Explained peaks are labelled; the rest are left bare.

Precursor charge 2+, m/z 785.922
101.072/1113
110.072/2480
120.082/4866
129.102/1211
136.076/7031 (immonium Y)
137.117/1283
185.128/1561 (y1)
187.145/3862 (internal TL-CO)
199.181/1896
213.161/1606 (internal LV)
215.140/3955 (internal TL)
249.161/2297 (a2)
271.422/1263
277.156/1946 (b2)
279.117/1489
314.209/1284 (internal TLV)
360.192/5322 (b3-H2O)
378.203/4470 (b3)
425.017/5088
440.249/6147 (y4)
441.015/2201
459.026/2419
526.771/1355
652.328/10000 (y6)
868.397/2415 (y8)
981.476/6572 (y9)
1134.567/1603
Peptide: LYTLVLTDPDAPSR(+10.01) [0.99]
Modifications: a heavy SILAC label on R14
Chemical formula: C64[13C]6H113N13[15N]4O23
Precursor neutral mass: 1569.829 Da
Order taken from the database: L1-Y2, L4-V5, T7-D8, P9-D10, A11-S13

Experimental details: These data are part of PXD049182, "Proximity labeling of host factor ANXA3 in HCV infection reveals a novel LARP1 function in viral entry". Recorded for this sample: organism: Homo sapiens; hepatitis C virus; strain: Huh7.5; material: cell lysate streptavidin pull-down; extract: biotinylated proteins, streptavidin enrichment, in-gel trypsin digest. The proteins were cleaved with trypsin. Acquired on Q Exactive with HCD.